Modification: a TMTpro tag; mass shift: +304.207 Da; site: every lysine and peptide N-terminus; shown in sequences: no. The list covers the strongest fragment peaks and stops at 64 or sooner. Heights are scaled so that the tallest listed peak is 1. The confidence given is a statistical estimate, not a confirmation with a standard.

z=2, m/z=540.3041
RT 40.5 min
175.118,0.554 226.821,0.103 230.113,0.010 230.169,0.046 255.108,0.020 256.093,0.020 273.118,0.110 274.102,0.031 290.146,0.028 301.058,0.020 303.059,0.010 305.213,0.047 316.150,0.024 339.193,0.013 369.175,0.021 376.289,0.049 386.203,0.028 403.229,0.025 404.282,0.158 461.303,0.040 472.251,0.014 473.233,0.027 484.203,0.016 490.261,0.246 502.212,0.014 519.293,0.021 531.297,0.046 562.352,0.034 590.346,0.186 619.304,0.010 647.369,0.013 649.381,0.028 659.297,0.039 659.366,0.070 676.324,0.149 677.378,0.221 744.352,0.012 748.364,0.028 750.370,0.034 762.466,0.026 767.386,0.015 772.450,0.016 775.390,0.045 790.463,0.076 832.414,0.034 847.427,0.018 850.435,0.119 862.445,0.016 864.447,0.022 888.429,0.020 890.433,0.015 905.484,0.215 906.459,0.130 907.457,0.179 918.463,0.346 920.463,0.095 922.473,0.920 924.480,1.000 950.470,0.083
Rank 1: VGESLDR, 0.99
Modifications: only the fixed ones
Elemental formula: C39[13C]7H79N11[15N]2O16
Calculated monoisotopic mass: 1078.5943 Da
Intensity explained: 42%
Bond coverage: 6 of 6
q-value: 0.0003
Neutral mass: 1078.594 Da
Residues whose order the peaks leave open: none
Explained peaks:
y1	175.118
y2	290.146
y3	403.229
y4	490.261
y5	619.304
y6	676.324
b1	404.282
b2	461.303
b3	590.346
b4	677.378
b5	790.463
b6	905.484
y2-NH3	273.118
y3-NH3	386.203
y4-H2O	472.251
y4-NH3	473.233
y6-NH3	659.297
b4-H2O	659.366
b5-H2O	772.450
a1	376.289
a3	562.352
a4	649.381
a5	762.466
precursor-H2O 2+	531.297
internal-GES-H2O	256.093
internal-GES	274.102
internal-SLD	316.150
whole tag	305.213

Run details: Peptides were produced with trypsin as the protease. Instrument: Orbitrap Fusion Lumos.